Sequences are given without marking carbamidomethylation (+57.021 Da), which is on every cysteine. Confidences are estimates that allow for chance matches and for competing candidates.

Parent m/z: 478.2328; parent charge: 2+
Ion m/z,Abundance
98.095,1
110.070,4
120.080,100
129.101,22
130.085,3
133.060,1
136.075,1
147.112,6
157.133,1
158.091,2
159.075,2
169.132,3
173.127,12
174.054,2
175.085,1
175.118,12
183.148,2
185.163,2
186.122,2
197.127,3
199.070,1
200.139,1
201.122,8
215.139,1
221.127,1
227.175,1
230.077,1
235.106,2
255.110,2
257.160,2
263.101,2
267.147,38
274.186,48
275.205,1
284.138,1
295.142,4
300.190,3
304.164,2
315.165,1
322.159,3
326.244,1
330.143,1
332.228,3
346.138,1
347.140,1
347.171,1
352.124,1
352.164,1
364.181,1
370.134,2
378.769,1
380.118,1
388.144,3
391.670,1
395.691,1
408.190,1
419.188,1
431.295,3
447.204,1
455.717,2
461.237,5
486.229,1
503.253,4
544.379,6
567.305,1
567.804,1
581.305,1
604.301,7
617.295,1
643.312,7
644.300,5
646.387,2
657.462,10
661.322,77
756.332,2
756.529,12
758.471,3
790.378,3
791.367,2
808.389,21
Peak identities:
m/z 175.118: y1 +R
m/z 274.186: y2 +V
m/z 503.253: y4 +ND
m/z 604.301: y5 +T
m/z 661.322: y6 +G
m/z 808.389: y7 +F
m/z 295.142: b2 +FF
m/z 352.164: b3 +G
m/z 158.091: y1-NH3
m/z 257.160: y2-NH3
m/z 486.229: y4-NH3
m/z 643.312: y6-H2O
m/z 644.300: y6-NH3
m/z 322.159: y6-H2O^2+
m/z 790.378: y7-H2O
m/z 791.367: y7-NH3
m/z 395.691: y7-H2O^2+
m/z 267.147: a2
m/z 159.075: int. GT
m/z 230.077: int. ND
m/z 388.144: int. GTND
m/z 120.080: imm F
Best candidate: FFGTNDVR, probability 99%
Mods: none
Source protein: alcohol dehydrogenase (Fjoh_4167, A5FC99)
Protein positions: 6-13

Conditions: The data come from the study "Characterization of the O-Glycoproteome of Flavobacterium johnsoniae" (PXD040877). Taxon: Flavobacterium johnsoniae UW101. Sample conditions: strain: UW101; material: soluble fraction; extract: SDS-PAGE gel bands, trypsin digest. Cleaved with trypsin. MS instrument: Orbitrap Fusion Lumos.